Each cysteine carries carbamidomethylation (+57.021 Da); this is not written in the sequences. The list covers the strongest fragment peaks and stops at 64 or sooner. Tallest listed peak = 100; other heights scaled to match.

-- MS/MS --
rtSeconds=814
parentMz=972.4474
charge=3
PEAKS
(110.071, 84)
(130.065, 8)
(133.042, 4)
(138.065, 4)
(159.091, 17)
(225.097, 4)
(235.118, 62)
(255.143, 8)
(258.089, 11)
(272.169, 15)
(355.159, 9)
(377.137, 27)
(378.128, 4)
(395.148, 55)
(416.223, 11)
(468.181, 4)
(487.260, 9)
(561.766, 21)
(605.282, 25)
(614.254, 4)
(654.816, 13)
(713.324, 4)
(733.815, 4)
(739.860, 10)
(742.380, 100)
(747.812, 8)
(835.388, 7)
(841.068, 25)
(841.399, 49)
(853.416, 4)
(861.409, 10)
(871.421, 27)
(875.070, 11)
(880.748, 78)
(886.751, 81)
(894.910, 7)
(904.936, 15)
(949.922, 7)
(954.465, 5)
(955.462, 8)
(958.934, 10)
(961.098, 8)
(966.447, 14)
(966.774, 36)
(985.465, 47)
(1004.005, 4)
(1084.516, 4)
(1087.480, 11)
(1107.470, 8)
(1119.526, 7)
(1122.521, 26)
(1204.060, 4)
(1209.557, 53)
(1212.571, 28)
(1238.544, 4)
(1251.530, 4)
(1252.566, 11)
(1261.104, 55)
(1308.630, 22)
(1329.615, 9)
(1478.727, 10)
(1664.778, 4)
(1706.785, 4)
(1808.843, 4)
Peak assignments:
272.169 y2 +PR
416.223 y4 +GS
487.260 y5 +A
742.380 y8 +PGT
871.421 y9 +E
985.465 y10 +N
1122.521 y11 +H
561.766 y11²⁺
1209.557 y12 +S
605.282 y12²⁺
1308.630 y13 +V
654.816 y13²⁺
1478.727 y15 +GL
739.860 y15²⁺
861.409 y17²⁺ +GW
1808.843 y18 +S
904.936 y18²⁺
954.465 y19²⁺ +V
1004.005 y20²⁺ +V
1119.526 y22²⁺ +AC
1212.571 y24²⁺ +GE
1261.104 y25²⁺ +P
841.068 y25³⁺
1329.615 y26²⁺ +H
886.751 y26³⁺
258.089 b2 +CP
395.148 b3 +H
1107.470 b10
1251.530 b12 +SG
747.812 b14²⁺ +WG
1706.785 b16 +LV
1087.480 b20²⁺
255.143 y2-NH3
853.416 y9-H2O
1204.060 y24-NH3²⁺
1252.566 y25-NH3²⁺
377.137 b3-H2O
133.042 a1
966.447 precursor-H2O³⁺
966.774 precursor-NH3³⁺
225.097 int. SH
235.118 int. PH
355.159 int. PGEA
468.181 int. SHNE
614.254 int. PGEACV
110.071 H immonium
159.091 W immonium
841.399 y25³⁺+i
Top candidate: CPHPGEACVVSGWGLVSHNEPGTAGSPR
P(correct): 0.99
Other possibilities: none found
Chemical formula: C123H187N39O40S2 | Monoisotopic mass: 2914.3239 Da | Error: -1.2 ppm | Bond coverage: 20 of 27 | Source protein: Kallikrein-15 (KLK15, Q9H2R5) | Position in protein: 131-158 | Measured neutral mass: 2914.320 Da | Residues whose order the peaks leave open: C1-P2, G5-E6, A7-C8, P21-T23, G25-S26, P27-R28

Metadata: In terms of species, the sample is from Homo sapiens. Digestion of the proteins employed trypsin. Fragmentation: HCD.